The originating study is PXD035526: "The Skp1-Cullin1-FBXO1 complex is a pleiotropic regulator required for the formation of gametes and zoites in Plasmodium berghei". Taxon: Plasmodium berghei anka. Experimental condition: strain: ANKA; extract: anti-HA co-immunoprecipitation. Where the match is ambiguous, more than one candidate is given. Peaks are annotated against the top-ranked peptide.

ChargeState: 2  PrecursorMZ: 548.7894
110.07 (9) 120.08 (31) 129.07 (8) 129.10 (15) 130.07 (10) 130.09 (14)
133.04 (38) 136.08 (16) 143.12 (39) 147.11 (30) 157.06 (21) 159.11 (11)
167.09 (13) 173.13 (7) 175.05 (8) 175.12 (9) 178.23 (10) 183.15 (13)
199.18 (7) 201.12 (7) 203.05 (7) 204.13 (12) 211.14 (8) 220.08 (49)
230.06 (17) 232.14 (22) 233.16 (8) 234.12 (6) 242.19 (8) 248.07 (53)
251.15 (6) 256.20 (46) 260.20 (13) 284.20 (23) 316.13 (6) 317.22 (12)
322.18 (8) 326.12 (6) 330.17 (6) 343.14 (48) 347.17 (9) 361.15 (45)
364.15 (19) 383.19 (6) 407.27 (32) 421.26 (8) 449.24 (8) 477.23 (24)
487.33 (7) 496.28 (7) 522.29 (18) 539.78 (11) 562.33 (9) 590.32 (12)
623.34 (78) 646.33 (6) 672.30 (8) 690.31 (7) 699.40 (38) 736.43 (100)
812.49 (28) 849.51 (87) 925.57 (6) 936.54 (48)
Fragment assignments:
147.11: y1
260.20: y2
407.27: y3
522.29: y4
623.34: y5
736.43: y6
849.51: y7
936.54: y8
248.07: b2
361.15: b3
690.31: b6
129.10: y1-H2O
130.09: y1-NH3
242.19: y2-H2O
230.06: b2-H2O
343.14: b3-H2O
672.30: b6-H2O
133.04: a1
220.08: a2
539.78: precursor-H2O++
173.13: internal-SL-CO
201.12: internal-SL
330.17: internal-LTD
364.15: internal-TDF
477.23: internal-LTDF
120.08: F immonium
Shortlist:
#1 C(cam)SLLTDFIK (very strong, 99%)
Chemical formula: C49H81N11O15S
Calculated mass: 1095.5634 Da
Bond coverage: 8 of 8
Source protein: High molecular weight rhoptry protein 2 (RhopH2, A0A509AKZ5)
Species: Plasmodium berghei
Observed mass: 1095.564 Da
Residues the ladder does not order: none